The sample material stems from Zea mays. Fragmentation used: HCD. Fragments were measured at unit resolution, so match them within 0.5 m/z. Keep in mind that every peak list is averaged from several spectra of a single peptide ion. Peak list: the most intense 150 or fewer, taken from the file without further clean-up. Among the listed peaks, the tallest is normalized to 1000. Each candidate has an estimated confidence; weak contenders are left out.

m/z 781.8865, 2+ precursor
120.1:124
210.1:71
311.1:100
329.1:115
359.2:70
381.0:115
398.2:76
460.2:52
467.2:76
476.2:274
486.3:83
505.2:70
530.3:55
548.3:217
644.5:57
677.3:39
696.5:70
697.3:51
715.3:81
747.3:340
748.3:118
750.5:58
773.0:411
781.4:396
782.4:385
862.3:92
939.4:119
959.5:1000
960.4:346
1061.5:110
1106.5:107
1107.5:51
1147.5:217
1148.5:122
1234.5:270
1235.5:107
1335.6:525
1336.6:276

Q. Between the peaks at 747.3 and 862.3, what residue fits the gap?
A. A residue mass of 115.0, that of aspartate (D), matches the observed gap of 115.0.

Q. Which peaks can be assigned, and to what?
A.
* 476.2 = y4
* 747.3 = y7 +VGD
* 862.3 = y8 +D
* 959.5 = y9 +P
* 1147.5 = y11 +ST
* 1234.5 = y12 +S
* 1335.6 = y13 +T
* 329.1 = b3 +QVT
* 210.1 = b2-H2O
* 311.1 = b3-H2O
* 398.2 = b4-H2O
* 773.0 = precursor-H2O++
* 748.3 = y7 iso1
* 960.4 = y9 iso1
* 1148.5 = y11 iso1
* 1235.5 = y12 iso1
* 1336.6 = y13 iso1

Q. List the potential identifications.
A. QVTSSTPDVGDTLSR, 99%